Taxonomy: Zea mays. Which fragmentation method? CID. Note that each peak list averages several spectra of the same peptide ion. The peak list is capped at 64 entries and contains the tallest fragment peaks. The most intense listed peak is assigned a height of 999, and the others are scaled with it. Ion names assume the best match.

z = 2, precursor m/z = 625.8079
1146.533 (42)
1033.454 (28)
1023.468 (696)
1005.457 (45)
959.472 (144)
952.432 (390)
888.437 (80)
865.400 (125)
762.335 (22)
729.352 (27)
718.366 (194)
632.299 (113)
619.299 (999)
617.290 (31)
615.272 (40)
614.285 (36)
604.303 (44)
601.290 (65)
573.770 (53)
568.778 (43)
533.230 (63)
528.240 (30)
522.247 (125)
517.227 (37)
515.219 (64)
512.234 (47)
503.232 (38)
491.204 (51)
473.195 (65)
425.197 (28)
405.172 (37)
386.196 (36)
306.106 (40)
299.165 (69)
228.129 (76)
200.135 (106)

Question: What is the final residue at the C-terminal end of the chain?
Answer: Lysine, symbol K.

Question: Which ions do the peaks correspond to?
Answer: 425.197 = y3 +YDK; 522.247 = y4 +P; 619.299 = y5 +P; 718.366 = y6 +V; 865.400 = y7 +M(ox); 952.432 = y8 +S; 1023.468 = y9 +A; 512.234 = y9^2; 568.778 = y10^2 +I; 228.129 = b2 +NI; 299.165 = b3 +A; 386.196 = b4 +S; 533.230 = b5 +M(ox); 632.299 = b6 +V; 729.352 = b7 +P; 601.290 = y5-H2O; 888.437 = y8-CH4SO; 959.472 = y9-CH4SO; 1005.457 = y9-H2O; 503.232 = y9-H2O^2; 515.219 = b5-H2O; 614.285 = b6-H2O; 615.272 = b6-NH3; 200.135 = a2; 604.303 = a6; 617.290 = precursor-NH3^2; 306.106 = internal ASM(ox); 405.172 = internal ASM(ox)V; 473.195 = internal PPYD

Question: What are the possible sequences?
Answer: NIASM(ox)VPPYDK, 0.99

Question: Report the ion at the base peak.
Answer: The peak at m/z 619.299 belongs to y5, i.e. the last 5 residues (PPYDK), charge 1+.

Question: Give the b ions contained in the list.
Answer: b2, b3, b4, b5, b6 and b7.